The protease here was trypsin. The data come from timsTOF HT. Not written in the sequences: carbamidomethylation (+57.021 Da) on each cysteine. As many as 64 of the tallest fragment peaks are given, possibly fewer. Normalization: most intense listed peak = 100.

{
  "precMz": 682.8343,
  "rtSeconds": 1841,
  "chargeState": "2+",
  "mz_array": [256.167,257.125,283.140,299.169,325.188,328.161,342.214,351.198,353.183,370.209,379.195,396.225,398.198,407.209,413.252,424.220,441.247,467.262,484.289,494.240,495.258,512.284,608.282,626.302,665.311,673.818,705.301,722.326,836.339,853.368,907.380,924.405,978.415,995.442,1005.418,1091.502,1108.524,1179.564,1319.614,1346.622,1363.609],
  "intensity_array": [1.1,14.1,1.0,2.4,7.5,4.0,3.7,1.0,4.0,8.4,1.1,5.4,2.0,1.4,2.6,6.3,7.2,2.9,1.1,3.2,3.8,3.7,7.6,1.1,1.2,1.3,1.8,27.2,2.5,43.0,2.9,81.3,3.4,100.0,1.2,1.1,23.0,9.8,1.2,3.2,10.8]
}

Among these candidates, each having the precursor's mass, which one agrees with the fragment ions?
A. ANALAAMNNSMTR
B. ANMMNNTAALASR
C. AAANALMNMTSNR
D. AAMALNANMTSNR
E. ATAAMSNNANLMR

A fits best. Matched b and y ions: 13 for A, 1 for B, 5 for C, 2 for D and 0 for E.

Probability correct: 0.90
Assignments:
m/z 256.17: int(ALA)
m/z 257.13: b3
m/z 342.21: a4
m/z 353.18: b4-17
m/z 370.21: b4
m/z 407.21: y3
m/z 413.25: a5
m/z 424.22: b5-17
m/z 441.25: b5
m/z 484.29: a6
m/z 494.24: y4
m/z 495.26: b6-17
m/z 512.28: b6
m/z 608.28: y5
m/z 626.30: b7-17
m/z 673.82: parent-18^2
m/z 705.30: y6-17
m/z 722.33: y6
m/z 836.34: y7-17
m/z 853.37: y7
m/z 907.38: y8-17
m/z 924.41: y8
m/z 978.42: y9-17
m/z 995.44: y9
m/z 1091.50: y10-17
m/z 1108.52: y10
m/z 1179.56: y11